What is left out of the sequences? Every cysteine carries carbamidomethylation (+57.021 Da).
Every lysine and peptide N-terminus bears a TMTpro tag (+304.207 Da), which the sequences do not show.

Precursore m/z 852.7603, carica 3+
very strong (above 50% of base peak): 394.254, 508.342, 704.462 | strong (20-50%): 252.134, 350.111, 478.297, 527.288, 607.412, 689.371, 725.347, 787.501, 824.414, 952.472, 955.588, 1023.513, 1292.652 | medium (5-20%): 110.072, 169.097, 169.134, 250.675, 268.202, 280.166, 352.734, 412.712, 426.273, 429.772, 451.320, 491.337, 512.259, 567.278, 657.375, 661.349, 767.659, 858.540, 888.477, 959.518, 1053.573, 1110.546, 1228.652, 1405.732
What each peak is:
y1+ +K: 451.320
y2+ +G: 508.342
y3+ +V: 607.412
y4+ +P: 704.462
y4++: 352.734
y7+ +PAT(ph): 1053.573
y7++: 527.288
b2+ +M(ox)D: 567.278
b4+ +SA: 725.347
b5+ +V: 824.414
b6+ +Q: 952.472
b7+ +A: 1023.513
b8+ +S: 1110.546
y5-H3PO4+: 787.501
y5-H3PO4++: 394.254
y6-H3PO4+: 858.540
y6-H3PO4++: 429.772
y7-H3PO4+: 955.588
y7-H3PO4++: 478.297
b4-CH4SO+: 661.349
b6-CH4SO+: 888.477
b7-CH4SO+: 959.518
b10-H3PO4+: 1292.652
b11-H3PO4+: 1405.732
internal PA: 169.097
internal PAT(ph): 350.111
Interpretation: M(ox)DSAVQASLS(ph)LPAT(ph)PVGK
Conf.: good, 95%
Next best: n/a
Elemental formula: C92[13C]14H182N22[15N]4O39P2S; Monoisotopic mass: 2555.2605 Da; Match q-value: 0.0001; Taxon: Mus musculus; Measured neutral mass: 2555.259 Da

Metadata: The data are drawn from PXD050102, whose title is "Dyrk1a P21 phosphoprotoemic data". Species of origin: Mus musculus. Recorded for this sample: material: whole brain; time: postnatal day 21; extract: phosphopeptide immunoaffinity enrichment. The digestion used trypsin. For these measurements the instrument was Orbitrap Fusion and fragmentation was done by HCD.